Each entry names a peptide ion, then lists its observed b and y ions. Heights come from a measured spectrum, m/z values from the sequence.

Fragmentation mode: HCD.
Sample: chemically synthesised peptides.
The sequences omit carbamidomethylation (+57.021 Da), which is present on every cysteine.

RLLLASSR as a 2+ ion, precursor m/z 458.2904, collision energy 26
175.119	84	y1
383.277	6	b3
420.220	21	y4
496.361	20	b4
533.304	17	y5
567.398	41	b5
646.388	46	y6
654.430	37	b6
741.462	49	b7
759.472	100	y7

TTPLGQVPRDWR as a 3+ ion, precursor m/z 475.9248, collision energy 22
203.103	18	b2
361.198	14	y2
413.239	1	b4
470.261	13	b5
478.757	1	y7^2
507.267	10	y8^2
533.288	1	b10^2
563.809	7	y9^2
612.336	100	y10^2
662.860	1	y11^2

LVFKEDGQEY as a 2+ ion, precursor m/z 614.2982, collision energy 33
182.081	95	y1
213.160	73	b2
311.124	8	y2
360.228	5	b3
439.182	1	y3
488.323	3	b4
496.204	3	y4
617.366	10	b5
732.393	14	b6
740.273	4	y6
789.414	12	b7
868.368	21	y7
917.473	32	b8
1015.437	100	y8
1046.515	18	b9
1114.505	11	y9